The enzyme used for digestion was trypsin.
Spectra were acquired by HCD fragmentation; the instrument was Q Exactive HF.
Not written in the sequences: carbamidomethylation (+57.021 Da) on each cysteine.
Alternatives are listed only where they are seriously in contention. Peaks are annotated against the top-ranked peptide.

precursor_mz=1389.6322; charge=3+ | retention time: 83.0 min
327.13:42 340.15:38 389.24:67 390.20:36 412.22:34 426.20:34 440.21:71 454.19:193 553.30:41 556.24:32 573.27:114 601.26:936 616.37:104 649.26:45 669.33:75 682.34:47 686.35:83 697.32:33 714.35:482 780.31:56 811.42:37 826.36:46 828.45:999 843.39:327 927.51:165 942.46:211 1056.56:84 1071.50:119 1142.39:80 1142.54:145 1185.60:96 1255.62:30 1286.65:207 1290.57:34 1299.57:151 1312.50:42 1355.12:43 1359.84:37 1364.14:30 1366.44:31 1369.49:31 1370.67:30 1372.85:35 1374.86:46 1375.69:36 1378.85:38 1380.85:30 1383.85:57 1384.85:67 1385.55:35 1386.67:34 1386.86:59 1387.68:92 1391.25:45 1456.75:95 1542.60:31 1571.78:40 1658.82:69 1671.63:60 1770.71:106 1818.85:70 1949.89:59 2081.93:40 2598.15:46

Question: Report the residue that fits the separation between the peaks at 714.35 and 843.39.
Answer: It works out to 129.04, which fits glutamate (E) (residue mass 129.04).

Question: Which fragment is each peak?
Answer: y3+ = 389.24 | y5+ = 616.37 | y7+ = 828.45 | y8+ = 927.51 | y9+ = 1056.56 | y10+ = 1185.60 | y11+ = 1286.65 | y13+ = 1456.75 | y14+ = 1571.78 | y15+ = 1658.82 | y16+ = 1818.85 | y17+ = 1949.89 | y23+ = 2598.15 | y23++ = 1299.57 | b3+ = 340.15 | b4+ = 454.19 | b5+ = 601.26 | b6+ = 714.35 | b7+ = 843.39 | b8+ = 942.46 | b9+ = 1071.50 | b10+ = 1142.54 | b11+ = 1255.62 | y7-NH3+ = 811.42 | y23-H2O++ = 1290.57 | b6-NH3+ = 697.32 | b7-NH3+ = 826.36 | a4+ = 426.20 | a5+ = 573.27 | a6+ = 686.35 | int(PDN) = 327.13 | int(FIE) = 390.20 | int(PDNL) = 440.21 | int(PDNLI) = 553.30 | int(PGDTFM) = 649.26 | int(PDNLIE) = 682.34

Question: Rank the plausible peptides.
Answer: (pyro)-QDLNFIEVEALDAQPGDTFMMCSDGLTEEVPDNLIEK (firm, 99%)

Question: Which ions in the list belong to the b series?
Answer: b3, b4, b5, b6, b7, b8, b9, b10 and b11.